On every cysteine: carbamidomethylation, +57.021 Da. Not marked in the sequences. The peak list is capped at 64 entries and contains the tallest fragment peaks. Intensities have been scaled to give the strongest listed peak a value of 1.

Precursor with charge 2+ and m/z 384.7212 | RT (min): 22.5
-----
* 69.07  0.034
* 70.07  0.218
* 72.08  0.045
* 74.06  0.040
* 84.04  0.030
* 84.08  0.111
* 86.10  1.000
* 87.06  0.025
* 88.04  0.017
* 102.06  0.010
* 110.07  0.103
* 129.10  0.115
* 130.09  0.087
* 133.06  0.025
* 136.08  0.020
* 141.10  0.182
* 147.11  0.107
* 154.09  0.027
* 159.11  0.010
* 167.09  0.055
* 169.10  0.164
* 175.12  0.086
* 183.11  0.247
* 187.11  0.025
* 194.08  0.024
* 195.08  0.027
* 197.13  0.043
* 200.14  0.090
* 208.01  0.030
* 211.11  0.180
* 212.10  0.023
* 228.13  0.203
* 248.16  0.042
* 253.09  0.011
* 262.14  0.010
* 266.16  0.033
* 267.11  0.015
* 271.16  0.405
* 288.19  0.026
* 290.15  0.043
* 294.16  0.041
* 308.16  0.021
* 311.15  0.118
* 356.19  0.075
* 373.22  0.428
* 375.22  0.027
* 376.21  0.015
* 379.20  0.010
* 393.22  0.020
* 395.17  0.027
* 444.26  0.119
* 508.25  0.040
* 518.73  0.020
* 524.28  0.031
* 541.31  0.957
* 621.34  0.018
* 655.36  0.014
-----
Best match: LNPAPTR (prob. 0.99)
Modified residues: none | Bonds covered: 4 of 6 | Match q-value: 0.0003 | From protein: Luciferase-like domain-containing protein (RAM_11815, A0A9R0NUG8) | Location: 147-153 | Observed mass: 767.428 Da | Residues the ladder does not order: L1-N2, P5-T6
Fragment annotation:
ion	m/z
imm P	70.07
imm T	74.06
imm L/I	86.10
imm N	87.06
PA-CO internal	141.10
PA internal	169.10
y1	175.12
a2	200.14
b2-NH3	211.11
NP internal	212.10
b2	228.13
y5++	271.16
b3-NH3	308.16
y3-NH3	356.19
y3	373.22
prec-NH3++	376.21
y4	444.26
y5-NH3	524.28
y5	541.31

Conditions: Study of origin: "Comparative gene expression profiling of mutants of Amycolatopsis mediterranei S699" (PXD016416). The sample was sourced from Amycolatopsis mediterranei S699. Sample conditions: material: cells. Digestion enzyme: trypsin. Run on Q Exactive.